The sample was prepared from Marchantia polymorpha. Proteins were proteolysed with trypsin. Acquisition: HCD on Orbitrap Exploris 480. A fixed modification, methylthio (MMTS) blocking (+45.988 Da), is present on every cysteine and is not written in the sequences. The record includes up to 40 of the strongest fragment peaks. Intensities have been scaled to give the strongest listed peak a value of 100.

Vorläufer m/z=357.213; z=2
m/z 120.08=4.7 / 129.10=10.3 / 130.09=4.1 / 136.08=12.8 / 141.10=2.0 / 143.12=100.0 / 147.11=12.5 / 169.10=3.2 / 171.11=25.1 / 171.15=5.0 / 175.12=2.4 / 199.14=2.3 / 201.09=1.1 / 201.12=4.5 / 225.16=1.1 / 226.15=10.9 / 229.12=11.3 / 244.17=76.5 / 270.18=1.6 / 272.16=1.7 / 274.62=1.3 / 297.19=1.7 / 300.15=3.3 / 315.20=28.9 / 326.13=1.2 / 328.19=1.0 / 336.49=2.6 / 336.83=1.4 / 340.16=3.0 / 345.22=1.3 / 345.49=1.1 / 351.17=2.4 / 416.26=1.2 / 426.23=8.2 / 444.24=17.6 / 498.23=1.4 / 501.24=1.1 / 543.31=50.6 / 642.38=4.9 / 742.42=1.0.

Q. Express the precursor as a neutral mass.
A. (m/z − 1.00728) × 2 = 712.411 Da.

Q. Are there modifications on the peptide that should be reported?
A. No.

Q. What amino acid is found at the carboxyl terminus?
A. Lysine (K)

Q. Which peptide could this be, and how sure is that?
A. AVVEAPK
Probability: 99%

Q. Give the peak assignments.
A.
| m/z | ion |
|---|---|
| 129.10 | y1-18 |
| 130.09 | y1-17 |
| 141.10 | AP-28 internal |
| 143.12 | a2 |
| 147.11 | y1 |
| 169.10 | AP internal |
| 171.11 | b2 |
| 171.15 | VV-28 internal |
| 199.14 | VV internal |
| 201.09 | EA internal |
| 201.12 | VE-28 internal |
| 226.15 | y2-18 |
| 229.12 | VE internal |
| 244.17 | y2 |
| 270.18 | b3 |
| 272.16 | y5(2+) |
| 297.19 | y3-18 |
| 300.15 | VEA internal |
| 315.20 | y3 |
| 328.19 | VVE internal |
| 426.23 | y4-18 |
| 444.24 | y4 |
| 543.31 | y5 |
| 642.38 | y6 |

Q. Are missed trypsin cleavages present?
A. No site was missed.

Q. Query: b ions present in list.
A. b2 and b3.